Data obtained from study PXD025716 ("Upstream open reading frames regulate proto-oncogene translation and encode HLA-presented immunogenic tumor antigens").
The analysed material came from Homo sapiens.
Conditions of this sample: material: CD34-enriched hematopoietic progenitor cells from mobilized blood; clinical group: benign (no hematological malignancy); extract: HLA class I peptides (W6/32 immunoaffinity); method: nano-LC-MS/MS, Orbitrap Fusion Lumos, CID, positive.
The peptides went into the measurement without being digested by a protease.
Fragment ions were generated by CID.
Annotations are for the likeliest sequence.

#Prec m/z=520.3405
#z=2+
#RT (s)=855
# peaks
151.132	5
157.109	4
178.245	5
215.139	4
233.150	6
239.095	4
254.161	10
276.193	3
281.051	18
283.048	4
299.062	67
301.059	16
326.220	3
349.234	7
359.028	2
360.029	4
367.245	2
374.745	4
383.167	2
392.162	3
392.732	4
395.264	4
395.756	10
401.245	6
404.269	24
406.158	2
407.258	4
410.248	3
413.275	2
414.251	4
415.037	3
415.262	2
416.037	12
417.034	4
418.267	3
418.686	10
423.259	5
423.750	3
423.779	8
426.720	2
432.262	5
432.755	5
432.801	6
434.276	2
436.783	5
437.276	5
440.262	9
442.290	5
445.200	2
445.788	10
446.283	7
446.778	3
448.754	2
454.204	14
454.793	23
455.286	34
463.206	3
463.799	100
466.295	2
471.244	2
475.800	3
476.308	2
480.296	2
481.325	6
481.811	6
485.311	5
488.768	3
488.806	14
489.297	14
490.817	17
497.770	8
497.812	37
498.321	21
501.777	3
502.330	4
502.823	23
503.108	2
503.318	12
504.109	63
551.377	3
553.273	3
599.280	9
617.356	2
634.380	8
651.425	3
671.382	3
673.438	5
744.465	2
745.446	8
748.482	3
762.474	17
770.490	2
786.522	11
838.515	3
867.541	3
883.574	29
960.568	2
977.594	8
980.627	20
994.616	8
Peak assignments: y4 at 418.27, y6 +RV at 673.44, y7 +L at 786.52, y8 +P at 883.57, y8 2+ at 442.29, b2 +RP at 254.16, b3 +L at 367.25, b3-H2O at 349.23
Sequence: RPLRVVATK (prob. 0.65); RPLRGLLKS (prob. 0.25)
Precursor neutral mass: 1038.666 Da